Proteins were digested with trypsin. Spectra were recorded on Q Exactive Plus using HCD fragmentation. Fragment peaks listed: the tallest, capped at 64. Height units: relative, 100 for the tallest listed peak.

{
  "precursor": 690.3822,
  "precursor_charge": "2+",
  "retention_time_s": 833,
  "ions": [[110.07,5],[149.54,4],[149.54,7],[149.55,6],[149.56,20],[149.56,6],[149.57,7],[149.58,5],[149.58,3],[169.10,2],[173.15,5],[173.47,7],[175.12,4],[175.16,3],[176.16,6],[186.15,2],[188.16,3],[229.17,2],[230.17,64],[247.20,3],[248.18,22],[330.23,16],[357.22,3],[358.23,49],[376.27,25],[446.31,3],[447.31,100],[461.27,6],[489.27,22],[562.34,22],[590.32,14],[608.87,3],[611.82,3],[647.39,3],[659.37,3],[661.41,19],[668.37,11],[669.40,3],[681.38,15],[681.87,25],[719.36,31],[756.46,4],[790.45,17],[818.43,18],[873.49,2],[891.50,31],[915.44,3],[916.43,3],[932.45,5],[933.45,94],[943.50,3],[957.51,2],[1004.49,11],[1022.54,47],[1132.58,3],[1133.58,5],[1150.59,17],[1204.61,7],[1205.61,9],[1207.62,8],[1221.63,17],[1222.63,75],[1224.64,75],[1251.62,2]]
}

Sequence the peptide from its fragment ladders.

Precursor m/z 690.3822, charge 2+, neutral mass 1378.750 Da.

y series | from C-terminus | start H2O + H+ (19.018):
y1 376.27: +357.25 = K(+229.16)
y2 447.31: +71.04 = A
y3 562.34: +115.03 = D
y4 661.41: +99.07 = V
y5 790.45: +129.04 = E
y6 891.50: +101.05 = T
y7 1022.54: +131.04 = M
From the end of the y ladder to the whole peptide (MH+): 357.22 = Q with the terminal +229.16

b ladder, starting at 1.007 for a proton, read from the N-terminus:
b1 358.23: +357.22 = Q with the terminal +229.16
b2 489.27: +131.04 = M
b3 590.32: +101.05 = T
b4 719.36: +129.04 = E
b5 818.43: +99.07 = V
b6 933.45: +115.02 = D
b7 1004.49: +71.04 = A
Remainder from the last b ion to MH+ minus water: 357.26 = K(+229.16)

With a calculated mass of 1378.753 Da, (tmt)-QMTEVDAK(tmt) is the matched peptide.

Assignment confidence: 99%
Matched peaks:
230.17	intact tag
330.23	a1
358.23	b1
376.27	y1
447.31	y2
461.27	a2
489.27	b2
562.34	y3
590.32	b3
661.41	y4
681.38	p-H2O(2+)
681.87	p-NH3(2+)
719.36	b4
790.45	y5
818.43	b5
873.49	y6-H2O
891.50	y6
915.44	b6-H2O
916.43	b6-NH3
933.45	b6
1004.49	b7
1022.54	y7